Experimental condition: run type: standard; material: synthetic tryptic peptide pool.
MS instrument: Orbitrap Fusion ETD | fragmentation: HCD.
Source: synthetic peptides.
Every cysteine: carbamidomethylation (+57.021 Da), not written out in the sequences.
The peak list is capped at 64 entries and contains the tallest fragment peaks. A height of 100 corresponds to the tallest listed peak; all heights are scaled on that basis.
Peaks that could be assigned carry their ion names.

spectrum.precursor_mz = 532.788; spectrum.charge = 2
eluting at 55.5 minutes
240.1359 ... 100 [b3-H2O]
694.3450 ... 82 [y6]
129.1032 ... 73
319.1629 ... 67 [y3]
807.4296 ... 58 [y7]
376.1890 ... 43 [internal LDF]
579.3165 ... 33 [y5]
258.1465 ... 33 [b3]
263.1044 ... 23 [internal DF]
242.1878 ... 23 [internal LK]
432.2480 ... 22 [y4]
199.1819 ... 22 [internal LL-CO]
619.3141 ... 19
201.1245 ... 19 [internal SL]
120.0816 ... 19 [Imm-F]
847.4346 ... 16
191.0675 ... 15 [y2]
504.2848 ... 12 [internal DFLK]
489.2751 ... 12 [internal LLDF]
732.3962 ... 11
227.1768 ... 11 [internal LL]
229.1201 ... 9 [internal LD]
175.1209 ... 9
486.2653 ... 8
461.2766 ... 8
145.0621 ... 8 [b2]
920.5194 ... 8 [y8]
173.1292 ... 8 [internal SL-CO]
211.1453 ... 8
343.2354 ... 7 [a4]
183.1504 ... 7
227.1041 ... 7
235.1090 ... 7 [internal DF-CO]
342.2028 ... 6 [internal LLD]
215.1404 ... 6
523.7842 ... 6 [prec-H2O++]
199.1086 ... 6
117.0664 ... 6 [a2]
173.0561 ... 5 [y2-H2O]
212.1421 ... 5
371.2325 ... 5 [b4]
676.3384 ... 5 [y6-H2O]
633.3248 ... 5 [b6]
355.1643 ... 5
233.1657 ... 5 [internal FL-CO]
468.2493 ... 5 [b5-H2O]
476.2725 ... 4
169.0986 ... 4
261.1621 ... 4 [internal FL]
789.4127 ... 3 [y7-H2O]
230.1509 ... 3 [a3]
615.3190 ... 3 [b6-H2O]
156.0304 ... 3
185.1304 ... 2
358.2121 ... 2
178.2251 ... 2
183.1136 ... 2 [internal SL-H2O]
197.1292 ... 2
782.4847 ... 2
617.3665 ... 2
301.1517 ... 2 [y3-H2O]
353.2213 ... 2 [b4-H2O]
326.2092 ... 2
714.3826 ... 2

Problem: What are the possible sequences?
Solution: GSLLDFLKDG [0.99]